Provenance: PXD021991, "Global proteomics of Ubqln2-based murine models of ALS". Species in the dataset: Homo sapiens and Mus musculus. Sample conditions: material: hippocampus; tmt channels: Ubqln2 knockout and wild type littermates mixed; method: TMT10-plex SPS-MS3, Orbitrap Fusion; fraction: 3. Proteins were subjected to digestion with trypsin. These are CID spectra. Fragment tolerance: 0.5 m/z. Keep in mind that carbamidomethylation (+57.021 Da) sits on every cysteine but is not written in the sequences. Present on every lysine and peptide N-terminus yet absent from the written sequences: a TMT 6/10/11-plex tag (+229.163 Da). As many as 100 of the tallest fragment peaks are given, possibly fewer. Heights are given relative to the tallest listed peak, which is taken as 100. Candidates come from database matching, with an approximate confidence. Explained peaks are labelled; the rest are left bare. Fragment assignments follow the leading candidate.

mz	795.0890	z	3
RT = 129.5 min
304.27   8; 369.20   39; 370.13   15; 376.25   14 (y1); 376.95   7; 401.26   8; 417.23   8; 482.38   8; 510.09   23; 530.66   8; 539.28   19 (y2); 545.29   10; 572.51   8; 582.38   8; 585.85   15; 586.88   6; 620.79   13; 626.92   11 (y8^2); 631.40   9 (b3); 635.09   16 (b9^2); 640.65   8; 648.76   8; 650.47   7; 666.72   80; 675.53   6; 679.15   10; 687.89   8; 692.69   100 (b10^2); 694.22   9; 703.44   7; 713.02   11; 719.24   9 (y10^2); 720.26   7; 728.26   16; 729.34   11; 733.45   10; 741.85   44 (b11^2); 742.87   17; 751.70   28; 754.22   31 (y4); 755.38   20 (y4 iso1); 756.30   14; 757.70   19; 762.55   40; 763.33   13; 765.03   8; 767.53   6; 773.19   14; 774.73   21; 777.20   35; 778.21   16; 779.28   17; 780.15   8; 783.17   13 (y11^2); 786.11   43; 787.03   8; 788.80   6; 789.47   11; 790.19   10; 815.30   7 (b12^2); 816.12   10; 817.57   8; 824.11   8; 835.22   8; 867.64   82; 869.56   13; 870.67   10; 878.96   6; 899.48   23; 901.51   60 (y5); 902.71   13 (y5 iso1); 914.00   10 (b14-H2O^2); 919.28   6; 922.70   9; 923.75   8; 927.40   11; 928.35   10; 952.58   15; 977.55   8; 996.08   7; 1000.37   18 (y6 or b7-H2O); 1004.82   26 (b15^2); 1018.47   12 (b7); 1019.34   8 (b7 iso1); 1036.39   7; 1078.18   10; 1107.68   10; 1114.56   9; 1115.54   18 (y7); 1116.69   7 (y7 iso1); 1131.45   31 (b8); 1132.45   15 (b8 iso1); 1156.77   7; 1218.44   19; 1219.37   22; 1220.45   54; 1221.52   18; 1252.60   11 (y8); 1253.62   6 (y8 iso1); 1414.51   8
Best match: CLQSTQAIHDVFSQYK 99%
Modified residues: only the fixed ones
Share of listed intensity explained: 32%
Bonds covered: 11 of 15
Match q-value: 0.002
Measured neutral mass: 2382.245 Da
Order not shown by the fragments: C1-Q3, S4-T5, S13-Q14